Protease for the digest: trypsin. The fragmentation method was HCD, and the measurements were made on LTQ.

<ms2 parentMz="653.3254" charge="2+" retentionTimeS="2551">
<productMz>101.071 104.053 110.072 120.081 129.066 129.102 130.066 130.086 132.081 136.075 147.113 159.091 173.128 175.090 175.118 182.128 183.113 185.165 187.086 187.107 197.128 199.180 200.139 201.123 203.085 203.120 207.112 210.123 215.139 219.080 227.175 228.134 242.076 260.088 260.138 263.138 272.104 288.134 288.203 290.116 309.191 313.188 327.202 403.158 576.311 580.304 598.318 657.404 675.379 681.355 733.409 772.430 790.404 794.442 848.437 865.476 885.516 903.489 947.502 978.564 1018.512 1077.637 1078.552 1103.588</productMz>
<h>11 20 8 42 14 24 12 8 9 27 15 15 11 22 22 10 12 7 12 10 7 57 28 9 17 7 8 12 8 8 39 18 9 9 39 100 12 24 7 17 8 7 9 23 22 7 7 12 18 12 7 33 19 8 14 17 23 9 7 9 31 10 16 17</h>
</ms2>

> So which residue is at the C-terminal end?
R, arginine.

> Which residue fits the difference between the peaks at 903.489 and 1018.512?
Here the gap is 115.023, a match for aspartate (D) with its residue mass of 115.027.

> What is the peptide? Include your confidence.
TWDLDVGGLSSR
Chance of being right: 0.99
Other candidates: none close

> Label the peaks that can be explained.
{"y1+ +R": 175.118, "y6+": 576.311, "y7+ +V": 675.379, "y8+ +D": 790.404, "y9+ +L": 903.489, "y10+ +D": 1018.512, "b2+ +TW": 288.134, "b3+ +D": 403.158, "a2+": 260.138, "internal GGL": 228.134, "internal VGGL": 327.202, "imm W": 159.091}

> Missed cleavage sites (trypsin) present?
The peptide contains none.